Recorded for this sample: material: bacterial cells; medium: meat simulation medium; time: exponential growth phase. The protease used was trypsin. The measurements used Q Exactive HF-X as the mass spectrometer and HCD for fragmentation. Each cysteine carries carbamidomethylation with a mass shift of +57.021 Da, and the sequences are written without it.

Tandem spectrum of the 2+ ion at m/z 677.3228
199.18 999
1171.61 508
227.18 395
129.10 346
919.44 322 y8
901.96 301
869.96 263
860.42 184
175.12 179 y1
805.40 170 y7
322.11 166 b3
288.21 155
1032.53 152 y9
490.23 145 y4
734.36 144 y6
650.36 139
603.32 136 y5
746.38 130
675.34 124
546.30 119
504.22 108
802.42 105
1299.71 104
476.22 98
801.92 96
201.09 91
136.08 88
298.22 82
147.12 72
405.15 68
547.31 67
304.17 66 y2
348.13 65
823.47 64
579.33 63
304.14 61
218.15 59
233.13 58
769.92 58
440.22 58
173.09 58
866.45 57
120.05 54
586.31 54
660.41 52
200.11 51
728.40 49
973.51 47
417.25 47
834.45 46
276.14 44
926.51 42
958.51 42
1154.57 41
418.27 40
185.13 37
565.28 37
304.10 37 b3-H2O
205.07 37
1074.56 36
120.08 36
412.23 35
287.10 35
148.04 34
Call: SSM[+15.9949]INAMLGEER
Match confidence: 99%
Mods: oxidation on M3
Calculated mass: 1352.6064 Da
Precursor mass error: +18.2 ppm
Share of listed intensity explained: 20%
Backbone bonds with an ion: 8 of 11
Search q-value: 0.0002
Species: Brochothrix thermosphacta
Neutral mass: 1352.631 Da
Residues whose order the peaks leave open: S1-M3, G9-E10